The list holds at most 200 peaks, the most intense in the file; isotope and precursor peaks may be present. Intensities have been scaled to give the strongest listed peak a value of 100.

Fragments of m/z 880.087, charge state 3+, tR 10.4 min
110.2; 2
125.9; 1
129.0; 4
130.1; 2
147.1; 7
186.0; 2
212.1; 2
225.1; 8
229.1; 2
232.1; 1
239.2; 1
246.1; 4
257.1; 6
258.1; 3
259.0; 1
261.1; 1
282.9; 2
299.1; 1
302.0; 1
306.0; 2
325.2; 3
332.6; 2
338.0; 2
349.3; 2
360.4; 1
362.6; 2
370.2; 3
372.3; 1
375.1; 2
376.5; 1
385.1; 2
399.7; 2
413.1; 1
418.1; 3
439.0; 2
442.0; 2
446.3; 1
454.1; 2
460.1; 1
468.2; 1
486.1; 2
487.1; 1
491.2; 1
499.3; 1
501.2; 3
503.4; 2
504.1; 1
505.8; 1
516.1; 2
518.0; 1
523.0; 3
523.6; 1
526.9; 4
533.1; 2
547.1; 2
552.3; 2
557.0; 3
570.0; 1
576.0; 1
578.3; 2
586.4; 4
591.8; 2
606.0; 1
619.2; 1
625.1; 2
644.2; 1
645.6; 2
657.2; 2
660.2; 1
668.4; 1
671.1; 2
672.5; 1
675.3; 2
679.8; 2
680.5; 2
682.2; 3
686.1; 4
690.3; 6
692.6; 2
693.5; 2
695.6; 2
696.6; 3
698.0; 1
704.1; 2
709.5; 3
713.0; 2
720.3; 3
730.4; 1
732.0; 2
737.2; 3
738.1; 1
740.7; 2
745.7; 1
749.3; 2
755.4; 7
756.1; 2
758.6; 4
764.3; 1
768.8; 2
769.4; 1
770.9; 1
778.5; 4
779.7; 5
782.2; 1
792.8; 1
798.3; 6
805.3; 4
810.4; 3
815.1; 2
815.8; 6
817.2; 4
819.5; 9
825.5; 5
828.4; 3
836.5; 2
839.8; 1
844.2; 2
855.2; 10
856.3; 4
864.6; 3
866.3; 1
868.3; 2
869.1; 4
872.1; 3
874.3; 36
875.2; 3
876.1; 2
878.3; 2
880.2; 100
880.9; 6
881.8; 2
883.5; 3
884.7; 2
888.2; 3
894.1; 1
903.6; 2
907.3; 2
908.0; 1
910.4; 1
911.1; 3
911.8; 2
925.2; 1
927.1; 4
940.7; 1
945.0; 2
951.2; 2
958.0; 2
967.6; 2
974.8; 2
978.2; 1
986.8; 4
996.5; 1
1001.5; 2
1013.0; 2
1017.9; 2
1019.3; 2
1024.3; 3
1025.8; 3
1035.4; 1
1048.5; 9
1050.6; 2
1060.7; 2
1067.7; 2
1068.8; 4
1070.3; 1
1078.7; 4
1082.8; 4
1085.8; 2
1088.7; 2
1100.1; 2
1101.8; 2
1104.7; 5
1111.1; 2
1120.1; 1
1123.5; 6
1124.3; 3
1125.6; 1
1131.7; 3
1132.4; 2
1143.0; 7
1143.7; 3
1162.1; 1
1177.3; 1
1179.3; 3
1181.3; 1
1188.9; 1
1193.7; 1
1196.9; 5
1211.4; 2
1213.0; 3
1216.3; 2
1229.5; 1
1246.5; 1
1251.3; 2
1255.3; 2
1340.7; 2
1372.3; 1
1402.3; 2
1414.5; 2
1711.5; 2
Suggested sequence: HSESEQQTPVKKEEPAEEEAEVK
Est. probability: 0.99
Chemical formula: C110H176N30O45
Theoretical neutral mass: 2637.2406 Da
Cleavages seen: 9 of 22
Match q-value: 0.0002
Precursor neutral mass: 2637.239 Da
Explained peaks:
| m/z | ion |
|---|---|
| 129.0 | y1-H2O |
| 147.1 | y1 |
| 225.1 | b2 |
| 246.1 | y2 |
| 418.1 | b11³⁺ |
| 446.3 | y4 |
| 501.2 | y9²⁺ |
| 690.3 | b12²⁺ |
| 758.6 | y13²⁺ |
| 810.4 | b14-H2O²⁺ |
| 819.5 | b14²⁺ |
| 874.3 | precursor-H2O³⁺ |
| 1001.5 | y9 |
| 1123.5 | b10 |
| 1124.3 | b10 M+1 |
| 1143.0 | y20²⁺ |
| 1196.9 | b21²⁺ |

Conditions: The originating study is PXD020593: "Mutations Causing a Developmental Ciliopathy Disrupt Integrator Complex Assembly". Species listed for the study: Drosophila melanogaster and Homo sapiens. Digest: trypsin. Analysis was carried out on Orbitrap Fusion. The fragment scans are low resolution (about ±0.5 m/z).